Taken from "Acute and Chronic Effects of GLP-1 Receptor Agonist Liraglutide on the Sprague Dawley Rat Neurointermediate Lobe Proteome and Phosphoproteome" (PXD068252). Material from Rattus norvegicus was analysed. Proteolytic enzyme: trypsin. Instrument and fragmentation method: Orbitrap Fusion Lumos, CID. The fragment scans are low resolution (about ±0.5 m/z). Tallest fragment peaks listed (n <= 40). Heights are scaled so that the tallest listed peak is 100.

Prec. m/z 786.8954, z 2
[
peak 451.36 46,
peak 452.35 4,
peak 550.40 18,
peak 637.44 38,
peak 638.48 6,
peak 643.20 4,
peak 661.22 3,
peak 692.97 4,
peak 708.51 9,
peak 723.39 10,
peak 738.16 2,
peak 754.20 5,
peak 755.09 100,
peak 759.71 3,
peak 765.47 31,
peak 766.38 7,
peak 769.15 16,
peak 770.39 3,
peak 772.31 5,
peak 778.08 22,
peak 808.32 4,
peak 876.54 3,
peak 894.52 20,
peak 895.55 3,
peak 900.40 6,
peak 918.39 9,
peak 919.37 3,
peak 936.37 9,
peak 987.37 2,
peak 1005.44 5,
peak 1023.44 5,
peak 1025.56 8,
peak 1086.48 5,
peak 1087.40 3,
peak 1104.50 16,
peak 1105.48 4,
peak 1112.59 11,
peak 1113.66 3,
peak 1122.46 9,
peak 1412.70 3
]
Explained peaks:
451.36 → y1
550.40 → y2
637.44 → y3
708.51 → y4
765.47 → y5
894.52 → y6
1025.56 → y7
1112.59 → y8
692.97 → y11(2+)
808.32 → b8
936.37 → b10
1023.44 → b11
1122.46 → b12
876.54 → y6-H2O
661.22 → b7-H2O
918.39 → b10-H2O
1005.44 → b11-H2O
1104.50 → b12-H2O
778.08 → precursor-H2O(2+)
452.35 → y1 isotope
638.48 → y3 isotope
766.38 → y5 isotope
895.55 → y6 isotope
1113.66 → y8 isotope
Top hit: STGSQSMEGASVK[TMTpro]
Chance of being right: 0.99
Molecular formula: C57[13C]7H110N16[15N]2O25S; Theoretical neutral mass: 1571.7786 Da; Precursor mass error: -1.5 ppm; Neutral mass: 1571.776 Da